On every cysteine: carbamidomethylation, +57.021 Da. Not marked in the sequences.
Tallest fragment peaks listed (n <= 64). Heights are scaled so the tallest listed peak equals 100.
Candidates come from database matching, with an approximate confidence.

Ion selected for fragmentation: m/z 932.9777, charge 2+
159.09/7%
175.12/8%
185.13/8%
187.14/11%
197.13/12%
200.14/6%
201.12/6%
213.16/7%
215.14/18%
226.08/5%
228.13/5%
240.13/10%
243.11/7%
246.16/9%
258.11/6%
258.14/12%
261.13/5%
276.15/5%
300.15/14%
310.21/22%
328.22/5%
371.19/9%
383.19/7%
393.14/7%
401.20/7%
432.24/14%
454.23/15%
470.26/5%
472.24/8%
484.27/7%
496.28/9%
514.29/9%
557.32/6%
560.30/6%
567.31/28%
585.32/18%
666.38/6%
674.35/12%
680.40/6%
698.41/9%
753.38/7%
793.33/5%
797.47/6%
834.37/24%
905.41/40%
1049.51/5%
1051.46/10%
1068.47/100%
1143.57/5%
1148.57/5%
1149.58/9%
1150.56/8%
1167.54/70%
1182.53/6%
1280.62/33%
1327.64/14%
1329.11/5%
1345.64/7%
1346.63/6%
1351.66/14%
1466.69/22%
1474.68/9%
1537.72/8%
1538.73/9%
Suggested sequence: LTLADALVYACNQGVEK [99%]
Modifications: only the fixed ones
Elemental formula: C81H133N21O27S
Calculated monoisotopic mass: 1863.9400 Da
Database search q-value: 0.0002
Measured neutral mass: 1863.941 Da
Order taken from the database: L1-T2, G14-V15, E16-K17
Ion assignments:
159.09/7% none
175.12/8% none
185.13/8% internal-LA
187.14/11% a(2)
197.13/12% b(2)-H2O
200.14/6% none
201.12/6% none
213.16/7% internal-LV
215.14/18% b(2)
226.08/5% none
228.13/5% none
240.13/10% none
243.11/7% internal-NQ
246.16/9% none
258.11/6% internal-ADA
258.14/12% y(2)-H2O
261.13/5% none
276.15/5% y(2)
300.15/14% internal-LAD
310.21/22% b(3)-H2O
328.22/5% b(3)
371.19/9% internal-LADA
383.19/7% none
393.14/7% none
401.20/7% internal-TLAD
432.24/14% y(4)
454.23/15% none
470.26/5% none
472.24/8% none
484.27/7% none
496.28/9% b(5)-H2O
514.29/9% b(5)
557.32/6% a(6)
560.30/6% y(5)
567.31/28% b(6)-H2O
585.32/18% b(6)
666.38/6% none
674.35/12% y(6)
680.40/6% none
698.41/9% b(7)
753.38/7% none
793.33/5% none
797.47/6% b(8)
834.37/24% y(7)
905.41/40% y(8)
1049.51/5% none
1051.46/10% y(9)-NH3
1068.47/100% y(9)
1143.57/5% none
1148.57/5% none
1149.58/9% none
1150.56/8% none
1167.54/70% y(10)
1182.53/6% none
1280.62/33% y(11)
1327.64/14% none
1329.11/5% none
1345.64/7% none
1346.63/6% none
1351.66/14% y(12)
1466.69/22% y(13)
1474.68/9% none
1537.72/8% y(14)
1538.73/9% y(14) 13C

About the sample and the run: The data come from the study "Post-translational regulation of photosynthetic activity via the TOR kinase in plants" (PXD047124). Origin (species): Nicotiana benthamiana. Sample conditions: material: leaf; treatment: biotin labelling; time: 30 min; extract: streptavidin enrichment of biotinylated proteins. Digestion enzyme: trypsin. Mass spectrometer: Q Exactive. Fragmentation method: HCD.